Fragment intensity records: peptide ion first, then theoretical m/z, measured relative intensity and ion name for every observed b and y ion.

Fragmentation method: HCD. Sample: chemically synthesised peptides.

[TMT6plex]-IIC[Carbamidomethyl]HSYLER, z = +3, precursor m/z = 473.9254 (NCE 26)
175.119/0.250 "y1"
304.162/0.050 "y2"
343.254/0.100 "b1"
377.218/0.430 "b4^2+"
402.704/0.160 "y6^2+"
417.246/0.190 "y3"
420.734/0.460 "b5^2+"
456.338/0.300 "b2"
482.719/0.040 "y7^2+"
502.265/0.070 "b6^2+"
539.261/0.030 "y8^2+"
558.807/0.060 "b7^2+"
580.309/0.560 "y4"
616.369/0.630 "b3"
623.329/0.090 "b8^2+"
667.341/1.000 "y5"
753.428/0.030 "b4"
804.400/0.130 "y6"

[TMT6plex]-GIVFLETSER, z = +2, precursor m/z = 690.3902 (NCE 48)
175.119/0.920 "y1"
287.192/0.840 "b1"
304.162/0.120 "y2"
391.194/0.110 "y3"
400.276/0.910 "b2"
492.241/0.320 "y4"
499.344/1.000 "b3"
621.284/0.050 "y5"
646.413/0.810 "b4"
734.368/0.080 "y6"
759.497/0.160 "b5"
881.436/0.070 "y7"
888.539/0.080 "b6"
980.505/0.050 "y8"

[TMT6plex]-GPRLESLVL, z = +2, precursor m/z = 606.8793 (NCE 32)
132.102/0.070 "y1"
231.170/0.160 "y2"
287.192/0.030 "b1"
327.218/0.020 "b4^2+"
391.740/0.150 "b5^2+"
435.256/0.110 "b6^2+"
491.798/0.540 "b7^2+"
540.346/0.010 "b3"
541.332/1.000 "b8^2+"
869.504/0.010 "b6"
926.567/0.010 "y8"
982.588/0.080 "b7"
1081.657/0.030 "b8"

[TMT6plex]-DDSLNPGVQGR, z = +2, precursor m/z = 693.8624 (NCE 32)
175.119/0.143 "y1"
345.197/0.286 "b1"
460.224/0.857 "b2"
547.256/0.143 "b3"
613.342/0.571 "y6"
660.340/0.286 "b4"
727.385/0.286 "y7"
774.383/1.000 "b5"
927.501/0.714 "y9"
1027.526/0.286 "b8"
1042.528/0.286 "y10"

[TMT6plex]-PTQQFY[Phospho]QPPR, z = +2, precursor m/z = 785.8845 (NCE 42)
175.119/0.780 "y1"
272.172/0.300 "y2"
369.224/1.000 "y3"
428.271/0.300 "b2"
497.283/0.170 "y4"
556.329/0.450 "b3"
684.388/0.610 "b4"
740.313/0.090 "y5"
831.456/0.440 "b5"
887.381/0.110 "y6"
1074.486/0.150 "b6"
1202.544/0.080 "b7"
1396.650/0.150 "b9"

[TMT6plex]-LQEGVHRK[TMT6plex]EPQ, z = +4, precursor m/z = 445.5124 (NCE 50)
147.076/0.170 "y1"
244.129/0.220 "y2"
343.254/1.000 "b1"
443.769/0.020 "y5^2+"
471.313/0.350 "b2"
512.298/0.050 "y6^2+"
590.343/0.020 "y8^2+"
600.355/0.070 "b3"
657.377/0.080 "b4"
730.430/0.020 "y4"
756.445/0.020 "b5"

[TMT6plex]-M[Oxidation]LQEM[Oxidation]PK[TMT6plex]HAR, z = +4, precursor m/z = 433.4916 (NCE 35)
175.119/0.070 "y1"
192.111/0.020 "y3^2+"
246.156/0.040 "y2"
279.847/0.060 "y5^3+"
328.859/0.020 "y6^3+"
370.740/0.050 "y4^2+"
377.206/0.260 "b1"
383.215/0.070 "y3"
419.266/1.000 "y5^2+"
490.290/0.190 "b2"
492.784/0.120 "y6^2+"
557.305/0.120 "y7^2+"
618.348/0.060 "b3"
621.335/0.010 "y8^2+"
747.391/0.050 "b4"

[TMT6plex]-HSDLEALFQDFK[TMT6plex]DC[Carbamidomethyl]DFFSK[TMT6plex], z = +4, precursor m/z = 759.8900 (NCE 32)
285.148/0.050 "b3^2+"
305.692/0.020 "y3^2+"
341.690/0.130 "b4^2+"
376.276/0.140 "y1"
406.211/0.430 "b5^2+"
441.730/1.000 "b6^2+"
463.308/0.420 "y2"
498.272/0.150 "b7^2+"
569.288/0.120 "b3"
571.806/0.050 "b8^2+"
610.376/0.240 "y3"
682.372/0.070 "b4"
693.349/0.070 "b10^2+"
757.445/0.130 "y4"
811.415/0.150 "b5"
826.431/0.280 "y9^2+"
872.472/0.040 "y5"
882.452/0.420 "b6"
883.945/0.410 "y10^2+"
947.974/0.350 "y11^2+"
995.536/0.270 "b7"
1003.025/0.040 "b13^2+"
1021.508/0.290 "y12^2+"
1078.050/0.050 "y13^2+"
1113.569/0.040 "y14^2+"
1140.554/0.060 "b15^2+"
1142.604/0.060 "b8"

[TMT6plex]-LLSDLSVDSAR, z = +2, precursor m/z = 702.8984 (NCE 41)
175.119/0.560 "y1"
246.156/0.080 "y2"
333.188/1.000 "y3"
343.254/0.500 "b1"
448.215/0.070 "y4"
456.338/0.200 "b2"
543.370/0.090 "b3"
547.283/0.040 "y5"
634.315/0.070 "y6"
658.397/0.700 "b4"
747.400/0.500 "y7"
771.481/0.200 "b5"
858.513/0.250 "b6"
862.427/0.060 "y8"
949.458/0.140 "y9"
957.582/0.020 "b7"
1062.543/0.150 "y10"
1072.609/0.130 "b8"
1159.641/0.020 "b9"

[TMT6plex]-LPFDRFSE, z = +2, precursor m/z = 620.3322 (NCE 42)
148.060/0.130 "y1"
235.092/0.170 "y2"
343.254/1.000 "b1"
382.161/0.040 "y3"
429.755/0.140 "b5^2+"
440.307/0.050 "b2"
538.262/0.500 "y4"
587.375/0.190 "b3"
653.289/0.050 "y5"
702.402/0.300 "b4"
800.357/0.070 "y6"
897.410/0.600 "y7"

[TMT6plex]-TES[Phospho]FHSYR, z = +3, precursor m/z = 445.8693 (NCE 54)
175.119/1.000 "y1"
281.640/0.040 "y4^2+"
331.218/0.490 "b1"
338.182/0.190 "y2"
425.214/0.550 "y3"
460.260/0.180 "b2"
562.273/0.100 "y4"